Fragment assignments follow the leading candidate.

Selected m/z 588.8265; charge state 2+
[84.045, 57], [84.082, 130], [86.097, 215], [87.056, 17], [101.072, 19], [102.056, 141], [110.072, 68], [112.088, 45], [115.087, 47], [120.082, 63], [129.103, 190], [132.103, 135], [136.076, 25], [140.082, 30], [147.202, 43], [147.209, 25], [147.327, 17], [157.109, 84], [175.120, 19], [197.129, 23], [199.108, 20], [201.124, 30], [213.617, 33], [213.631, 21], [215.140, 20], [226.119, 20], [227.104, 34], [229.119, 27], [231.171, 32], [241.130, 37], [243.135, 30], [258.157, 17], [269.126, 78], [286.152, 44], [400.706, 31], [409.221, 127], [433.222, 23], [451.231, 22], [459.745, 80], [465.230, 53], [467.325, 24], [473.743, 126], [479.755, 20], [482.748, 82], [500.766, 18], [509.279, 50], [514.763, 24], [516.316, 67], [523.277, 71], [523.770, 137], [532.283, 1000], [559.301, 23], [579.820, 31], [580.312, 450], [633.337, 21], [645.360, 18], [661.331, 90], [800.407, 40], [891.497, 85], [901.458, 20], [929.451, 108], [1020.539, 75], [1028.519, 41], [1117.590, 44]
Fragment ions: {"immonium E-H2O": 84.045, "immonium L/I": 86.097, "immonium E": 102.056, "immonium R-NH3": 112.088, "immonium F": 120.082, "y1+": 132.103, "int VE-CO": 201.124, "int VE": 229.119, "y2+": 231.171, "a2+": 258.157, "b2-NH3+": 269.126, "b2+": 286.152, "b6-NH3++": 400.706, "b6++": 409.221, "b3+": 433.222, "b7-NH3++": 465.230, "b7++": 473.743, "b8-NH3++": 514.763, "y4+": 516.316, "b8++": 523.277, "p-H2O++": 579.820, "p-NH3++": 580.312, "a5+": 633.337, "y5+": 645.360, "b5+": 661.331, "b6-NH3+": 800.407, "y7+": 891.497, "b7-NH3+": 929.451, "y8+": 1020.539, "b8-NH3+": 1028.519}
Rank 1: REFVEREVI (0.99)
Modified residues: none
Chemical formula: C52H85N15O16
From protein: Large ribosomal subunit protein mL43 (MRPL43, Q8N983)
Location: 44-52
Neutral mass: 1175.638 Da

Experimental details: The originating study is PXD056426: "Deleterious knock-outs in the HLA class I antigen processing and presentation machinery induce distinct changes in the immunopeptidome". Species sampled: Homo sapiens. The analysis was done without digesting the sample with a protease. These are HCD spectra acquired on Q Exactive HF.